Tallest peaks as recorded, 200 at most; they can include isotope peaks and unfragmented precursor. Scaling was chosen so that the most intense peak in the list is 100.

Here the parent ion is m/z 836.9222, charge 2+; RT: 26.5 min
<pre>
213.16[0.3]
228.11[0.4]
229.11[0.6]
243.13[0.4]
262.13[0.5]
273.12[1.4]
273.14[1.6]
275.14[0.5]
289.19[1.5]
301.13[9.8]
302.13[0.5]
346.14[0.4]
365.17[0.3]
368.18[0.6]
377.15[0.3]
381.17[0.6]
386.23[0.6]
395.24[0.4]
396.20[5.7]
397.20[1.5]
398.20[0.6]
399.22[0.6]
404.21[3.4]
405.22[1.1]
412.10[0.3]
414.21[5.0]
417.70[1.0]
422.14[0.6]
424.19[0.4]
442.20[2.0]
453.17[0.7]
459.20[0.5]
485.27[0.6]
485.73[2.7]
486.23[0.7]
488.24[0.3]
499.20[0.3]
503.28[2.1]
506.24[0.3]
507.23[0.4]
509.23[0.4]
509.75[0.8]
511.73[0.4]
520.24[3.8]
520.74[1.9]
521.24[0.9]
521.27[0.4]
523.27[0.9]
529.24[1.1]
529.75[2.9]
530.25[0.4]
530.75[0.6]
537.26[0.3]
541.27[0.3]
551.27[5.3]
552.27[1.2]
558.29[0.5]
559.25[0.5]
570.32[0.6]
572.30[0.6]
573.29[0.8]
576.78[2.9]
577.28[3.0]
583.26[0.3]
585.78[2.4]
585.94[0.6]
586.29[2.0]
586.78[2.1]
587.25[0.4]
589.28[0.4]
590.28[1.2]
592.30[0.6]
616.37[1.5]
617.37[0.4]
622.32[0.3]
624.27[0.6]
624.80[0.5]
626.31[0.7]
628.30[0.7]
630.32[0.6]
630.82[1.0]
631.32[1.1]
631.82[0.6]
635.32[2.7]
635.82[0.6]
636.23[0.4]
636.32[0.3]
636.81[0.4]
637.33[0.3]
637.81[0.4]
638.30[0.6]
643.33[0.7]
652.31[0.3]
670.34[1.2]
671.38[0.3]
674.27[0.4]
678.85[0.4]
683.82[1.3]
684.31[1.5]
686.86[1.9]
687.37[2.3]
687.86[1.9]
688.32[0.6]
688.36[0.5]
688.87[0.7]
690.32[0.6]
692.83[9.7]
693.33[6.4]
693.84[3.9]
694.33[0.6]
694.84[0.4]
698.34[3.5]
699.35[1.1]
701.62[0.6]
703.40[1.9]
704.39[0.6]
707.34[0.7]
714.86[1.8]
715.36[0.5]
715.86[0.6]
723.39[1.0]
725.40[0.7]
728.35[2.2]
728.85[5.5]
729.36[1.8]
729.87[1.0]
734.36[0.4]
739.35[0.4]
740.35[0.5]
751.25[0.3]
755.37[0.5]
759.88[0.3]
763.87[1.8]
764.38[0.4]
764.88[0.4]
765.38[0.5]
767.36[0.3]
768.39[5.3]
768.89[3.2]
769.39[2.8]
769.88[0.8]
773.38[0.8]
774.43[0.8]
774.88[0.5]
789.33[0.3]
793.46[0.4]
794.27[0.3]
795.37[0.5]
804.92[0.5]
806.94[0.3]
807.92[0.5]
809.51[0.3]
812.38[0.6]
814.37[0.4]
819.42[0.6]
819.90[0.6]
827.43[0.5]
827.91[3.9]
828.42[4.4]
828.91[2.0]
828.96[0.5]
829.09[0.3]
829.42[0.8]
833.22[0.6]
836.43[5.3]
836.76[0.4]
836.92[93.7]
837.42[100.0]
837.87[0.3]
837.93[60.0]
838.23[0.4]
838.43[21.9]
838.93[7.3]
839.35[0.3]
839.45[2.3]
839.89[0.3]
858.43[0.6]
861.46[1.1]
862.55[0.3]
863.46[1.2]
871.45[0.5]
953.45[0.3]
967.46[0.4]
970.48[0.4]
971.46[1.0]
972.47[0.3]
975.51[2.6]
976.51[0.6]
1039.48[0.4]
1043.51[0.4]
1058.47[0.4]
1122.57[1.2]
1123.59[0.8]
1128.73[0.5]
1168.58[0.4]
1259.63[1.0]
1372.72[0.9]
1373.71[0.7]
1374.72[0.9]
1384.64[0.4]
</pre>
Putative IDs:
  HYLHFNSASLVDAAK (confident, 99%)
Monoisotopic mass: 1671.8369 Da
Error: -4.2 ppm
Explained intensity: 80%
Bonds covered: 14 of 14
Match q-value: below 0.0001
Order not shown by the fragments: none
Assignments:
837.42 → precursor^2+ iso1
836.92 → precursor^2+
837.93 → precursor^2+ iso2
838.43 → precursor^2+ iso3
301.13 → b2
692.83 → b12^2+
693.33 → b12^2+ iso1
396.20 → b3-18
551.27 → b4
768.39 → y14^2+
414.21 → b3
693.84 → b12^2+ iso2
827.91 → precursor-18^2+
520.24 → b9-18^2+
698.34 → b5
404.21 → y4
768.89 → y14^2+ iso1
577.28 → b10-18^2+ iso1
576.78 → b10-18^2+
769.39 → y14^2+ iso2
485.73 → b8^2+
635.32 → b11^2+
975.51 → y10
585.78 → b10^2+
687.37 → y13^2+ iso1
728.35 → b13^2+
503.28 → y5
586.29 → b10^2+ iso1
520.74 → b9-17^2+
686.86 → y13^2+
687.86 → y13^2+ iso2
703.40 → y7
763.87 → b14^2+
273.14 → a2
289.19 → y3
616.37 → y6
397.20 → b3-18 iso1
684.31 → b12-17^2+
683.82 → b12-18^2+
1122.57 → y11
670.34 → a5
552.27 → b4 iso1
405.22 → y4 iso1
861.46 → y9
529.24 → b9^2+
1259.63 → y12
1372.72 → y13
521.24 → b9-17^2+ iso1
523.27 → a4
774.43 → y8
486.23 → b8^2+ iso1
626.31 → b11-18^2+
399.22 → int. LVDA
635.82 → b11^2+ iso1
976.51 → y10 iso1
630.32 → y12^2+
485.27 → y5-18
812.38 → b6
688.36 → y13^2+ iso3
765.38 → b14^2+ iso3
755.37 → b14-17^2+
617.37 → y6 iso1
764.88 → b14^2+ iso2
764.38 → b14^2+ iso1
1039.48 → b9-18
636.32 → b11^2+ iso2
759.88 → y14-17^2+

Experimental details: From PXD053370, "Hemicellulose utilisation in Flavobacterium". The biological material was derived from Flavobacterium sp. F52. Recorded for this sample: strain: DSM2064 (UW101); material: whole cells; medium: minimal A medium with glucose. Cleaved with trypsin. What were the spectra measured on? Orbitrap Fusion.